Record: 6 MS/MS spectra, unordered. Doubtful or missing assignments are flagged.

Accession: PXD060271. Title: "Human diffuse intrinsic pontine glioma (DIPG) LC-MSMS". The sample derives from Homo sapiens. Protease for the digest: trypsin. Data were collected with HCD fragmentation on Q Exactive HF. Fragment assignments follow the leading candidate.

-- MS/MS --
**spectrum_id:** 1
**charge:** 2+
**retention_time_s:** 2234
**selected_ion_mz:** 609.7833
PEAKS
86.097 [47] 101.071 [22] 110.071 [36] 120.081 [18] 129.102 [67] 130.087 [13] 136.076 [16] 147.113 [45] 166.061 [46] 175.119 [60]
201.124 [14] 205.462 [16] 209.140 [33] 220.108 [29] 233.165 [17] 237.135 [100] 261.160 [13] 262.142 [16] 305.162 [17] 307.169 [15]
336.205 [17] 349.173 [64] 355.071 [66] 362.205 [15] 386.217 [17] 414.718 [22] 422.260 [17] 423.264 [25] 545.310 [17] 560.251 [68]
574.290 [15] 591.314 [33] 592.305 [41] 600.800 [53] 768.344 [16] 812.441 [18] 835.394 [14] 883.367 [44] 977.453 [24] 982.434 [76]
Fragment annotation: y1 = 147.11, y3 = 362.21, y6 = 768.34, y7 = 883.37, y8 = 982.43, y9(2+) = 560.25, b2 = 237.14, b3 = 336.21, y1-H2O = 129.10, y1-NH3 = 130.09, a2 = 209.14, imm Q = 101.07, imm H = 110.07
Likeliest peptide: VHVDC(pam)MTSQK (likely, 70%)

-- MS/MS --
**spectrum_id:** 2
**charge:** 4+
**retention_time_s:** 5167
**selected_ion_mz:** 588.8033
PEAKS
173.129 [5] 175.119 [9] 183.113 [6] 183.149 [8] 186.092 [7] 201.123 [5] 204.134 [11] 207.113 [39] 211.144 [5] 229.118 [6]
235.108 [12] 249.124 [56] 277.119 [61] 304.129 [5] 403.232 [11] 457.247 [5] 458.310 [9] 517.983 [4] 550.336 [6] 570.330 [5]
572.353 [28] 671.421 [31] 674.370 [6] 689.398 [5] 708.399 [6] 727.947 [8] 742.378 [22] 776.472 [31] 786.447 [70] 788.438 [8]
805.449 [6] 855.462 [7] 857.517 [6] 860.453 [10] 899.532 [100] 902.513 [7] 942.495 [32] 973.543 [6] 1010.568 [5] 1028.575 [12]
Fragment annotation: y2 = 204.13, y6 = 674.37, y7 = 860.45, y8 = 973.54
Likeliest peptide: (cam)-LNEQYEHASIHLWDLLEGK (long shot, 10%) or LNEQYEHASIH(cam)LWDLLEGK (long shot, 10%) or LNEQYEH(cam)ASIHLWDLLEGK (long shot, 10%)

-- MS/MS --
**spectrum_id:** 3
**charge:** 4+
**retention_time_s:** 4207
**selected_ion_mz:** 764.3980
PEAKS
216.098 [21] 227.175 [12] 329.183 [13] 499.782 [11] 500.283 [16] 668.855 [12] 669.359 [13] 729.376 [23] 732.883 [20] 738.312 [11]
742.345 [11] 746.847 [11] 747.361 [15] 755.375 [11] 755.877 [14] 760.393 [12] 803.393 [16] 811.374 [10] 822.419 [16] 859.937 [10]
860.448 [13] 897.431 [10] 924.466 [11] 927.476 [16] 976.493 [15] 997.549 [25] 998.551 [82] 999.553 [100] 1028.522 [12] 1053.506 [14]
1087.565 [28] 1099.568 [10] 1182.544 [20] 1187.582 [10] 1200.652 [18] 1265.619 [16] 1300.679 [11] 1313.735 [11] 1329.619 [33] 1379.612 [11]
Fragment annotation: y8 = 897.43, y12 = 1379.61, y13(2+) = 746.85, y14(2+) = 803.39, y15(2+) = 859.94, b11(2+) = 668.86, b11(2+) iso1 = 669.36
Likeliest peptide: KFVIH(cam)PESNNLIIIETDHNAYTEATK (long shot, 20%) or KFVIHPE(cam)SNNLIIIETDHNAYTEATK (long shot, 10%)

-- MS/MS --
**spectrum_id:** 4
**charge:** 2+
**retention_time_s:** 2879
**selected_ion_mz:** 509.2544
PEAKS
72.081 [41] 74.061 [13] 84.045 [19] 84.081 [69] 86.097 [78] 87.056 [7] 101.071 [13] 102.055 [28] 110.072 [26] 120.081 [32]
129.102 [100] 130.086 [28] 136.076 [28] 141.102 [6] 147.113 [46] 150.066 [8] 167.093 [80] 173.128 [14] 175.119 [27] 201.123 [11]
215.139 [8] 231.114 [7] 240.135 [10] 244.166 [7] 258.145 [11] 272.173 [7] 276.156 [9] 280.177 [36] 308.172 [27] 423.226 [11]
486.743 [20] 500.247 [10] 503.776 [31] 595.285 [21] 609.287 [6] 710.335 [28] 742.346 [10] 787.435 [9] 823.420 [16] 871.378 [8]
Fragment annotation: y1 = 147.11, y2 = 276.16, y3 = 423.23, y5 = 609.29, y6 = 710.34, y7 = 823.42, b2 = 308.17, b5 = 595.29, b6 = 742.35, y1-H2O = 129.10, y1-NH3 = 130.09, y2-H2O = 258.15, a1 = 167.09, a2 = 280.18, prec-H2O(2+) = 500.25, internal-LT = 215.14, imm T = 74.06, imm E-H2O = 84.05, imm K-NH3 = 84.08, imm L/I = 86.10, imm E = 102.06, imm H = 110.07, imm F = 120.08
Likeliest peptide: H(cam)LTGEFEK (toss-up, 50%) or (cam)-HLTGEFEK (toss-up, 40%)

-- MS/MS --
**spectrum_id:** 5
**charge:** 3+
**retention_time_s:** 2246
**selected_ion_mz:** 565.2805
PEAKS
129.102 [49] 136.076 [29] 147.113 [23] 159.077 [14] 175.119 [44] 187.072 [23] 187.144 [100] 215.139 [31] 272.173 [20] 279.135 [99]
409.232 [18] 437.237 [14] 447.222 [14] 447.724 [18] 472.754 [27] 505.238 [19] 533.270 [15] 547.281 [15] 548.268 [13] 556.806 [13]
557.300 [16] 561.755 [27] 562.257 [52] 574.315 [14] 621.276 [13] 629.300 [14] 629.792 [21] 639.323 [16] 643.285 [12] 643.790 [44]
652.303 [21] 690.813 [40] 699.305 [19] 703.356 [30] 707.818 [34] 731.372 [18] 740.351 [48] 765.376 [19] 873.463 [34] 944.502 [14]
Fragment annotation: y1 = 147.11, y11(2+) = 547.28, y14(2+) = 690.81, y15(2+) = 740.35, b2 = 215.14, y1-H2O = 129.10, a2 = 187.14
Likeliest peptide: TLVGDDGTNKEATSTGK (very likely, 85%)

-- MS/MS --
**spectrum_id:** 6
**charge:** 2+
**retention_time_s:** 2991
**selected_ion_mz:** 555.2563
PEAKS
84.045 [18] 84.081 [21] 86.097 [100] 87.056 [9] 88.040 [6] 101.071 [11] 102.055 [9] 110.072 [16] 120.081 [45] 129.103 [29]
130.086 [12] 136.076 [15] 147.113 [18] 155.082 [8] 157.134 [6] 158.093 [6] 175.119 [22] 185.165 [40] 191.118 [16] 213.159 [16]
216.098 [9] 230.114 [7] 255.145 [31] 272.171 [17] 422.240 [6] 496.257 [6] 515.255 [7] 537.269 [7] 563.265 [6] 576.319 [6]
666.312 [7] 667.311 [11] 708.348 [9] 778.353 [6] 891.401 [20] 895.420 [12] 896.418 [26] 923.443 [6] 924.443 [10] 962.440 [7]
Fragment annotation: no ion series assigned
Likeliest peptide: unknown